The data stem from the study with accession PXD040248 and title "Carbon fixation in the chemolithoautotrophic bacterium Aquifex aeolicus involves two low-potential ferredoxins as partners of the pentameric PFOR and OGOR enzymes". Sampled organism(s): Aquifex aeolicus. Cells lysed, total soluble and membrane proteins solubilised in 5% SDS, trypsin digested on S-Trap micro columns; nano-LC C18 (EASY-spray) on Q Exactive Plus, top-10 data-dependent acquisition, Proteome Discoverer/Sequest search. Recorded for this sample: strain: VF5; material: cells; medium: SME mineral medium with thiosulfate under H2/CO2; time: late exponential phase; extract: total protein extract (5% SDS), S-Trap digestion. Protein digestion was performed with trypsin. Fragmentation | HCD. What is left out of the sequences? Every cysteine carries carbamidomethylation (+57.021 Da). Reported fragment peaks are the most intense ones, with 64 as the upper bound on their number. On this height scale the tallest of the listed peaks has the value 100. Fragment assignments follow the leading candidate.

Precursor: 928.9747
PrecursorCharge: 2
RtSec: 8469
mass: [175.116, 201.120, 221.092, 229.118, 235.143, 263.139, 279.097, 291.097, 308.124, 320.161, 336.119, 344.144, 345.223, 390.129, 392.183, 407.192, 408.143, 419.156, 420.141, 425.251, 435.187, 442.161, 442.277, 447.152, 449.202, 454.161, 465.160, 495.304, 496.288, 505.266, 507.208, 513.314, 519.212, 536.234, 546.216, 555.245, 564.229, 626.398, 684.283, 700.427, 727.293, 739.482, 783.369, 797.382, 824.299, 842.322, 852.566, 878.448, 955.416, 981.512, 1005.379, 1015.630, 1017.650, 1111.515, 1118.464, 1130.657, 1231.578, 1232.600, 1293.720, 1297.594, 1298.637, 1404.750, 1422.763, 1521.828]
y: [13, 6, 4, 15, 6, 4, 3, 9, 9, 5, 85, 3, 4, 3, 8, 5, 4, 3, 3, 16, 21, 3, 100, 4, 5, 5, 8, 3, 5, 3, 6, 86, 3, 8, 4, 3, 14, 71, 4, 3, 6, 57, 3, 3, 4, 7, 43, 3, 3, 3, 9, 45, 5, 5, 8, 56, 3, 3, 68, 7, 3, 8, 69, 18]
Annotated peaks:
internal GY	221.092
internal VE	229.118
internal YV-CO	235.143
internal YV	263.139
internal YD	279.097
a3	308.124
internal GYV	320.161
b3	336.119
y3	345.223
internal EYD-H2O	390.129
internal YVE	392.183
a4	407.192
internal EYD	408.143
y4-NH3	425.251
b4	435.187
internal YDY	442.161
y4	442.277
internal GYVE	449.202
y5-NH3	496.288
internal DYLI	505.266
internal VEYD	507.208
y5	513.314
a5	536.234
b5-H2O	546.216
internal YVEY	555.245
b5	564.229
y6	626.398
b6	727.293
y7	739.482
b7	842.322
y8	852.566
b8	1005.379
y9	1015.630
b9	1118.464
y10	1130.657
y11	1293.720
y12-H2O	1404.750
y12	1422.763
y13	1521.828
Candidate: DGYVEYDYLILAPGIR
Probability: 0.99
Mods: none; Elemental formula: C87H129N19O26; Theoretical neutral mass: 1855.9356 Da; Backbone bonds with an ion: 11 of 15; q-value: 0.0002; Observed mass: 1855.935 Da